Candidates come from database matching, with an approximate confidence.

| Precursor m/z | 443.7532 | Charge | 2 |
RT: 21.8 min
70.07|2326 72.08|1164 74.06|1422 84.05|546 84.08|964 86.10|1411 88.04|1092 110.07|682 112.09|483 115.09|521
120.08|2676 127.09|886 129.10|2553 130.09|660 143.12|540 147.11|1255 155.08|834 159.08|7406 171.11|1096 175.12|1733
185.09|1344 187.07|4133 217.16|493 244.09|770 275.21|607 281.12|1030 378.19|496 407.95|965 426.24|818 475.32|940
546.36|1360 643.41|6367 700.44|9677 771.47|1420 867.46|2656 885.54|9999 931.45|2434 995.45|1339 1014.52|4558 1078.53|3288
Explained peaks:
ion	m/z
imm. P	70.07
imm. K-17	84.08
imm. L/I	86.10
a1	88.04
internal GP-28	127.09
y1-18	129.10
y1-17	130.09
y1	147.11
internal GP	155.08
a2	159.08
b2	187.07
b3	244.09
y2	275.21
y4	475.32
y5	546.36
y6	643.41
y7	700.44
y8	771.47
Possible sequences:
1. DAGPASLKK (confident, 99%)
PTMs: none
Formula: C38H67N11O13
Theoretical neutral mass: 885.4920 Da
Backbone bonds with an ion: 7 of 8
Residues the ladder does not order: S6-L7

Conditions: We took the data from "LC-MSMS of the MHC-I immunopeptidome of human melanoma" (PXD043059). Organism: Homo sapiens. Sample details: extract: MHC class I immunoprecipitated peptides. Enzyme field: none; sample not digested. The instrument used was orbitrap.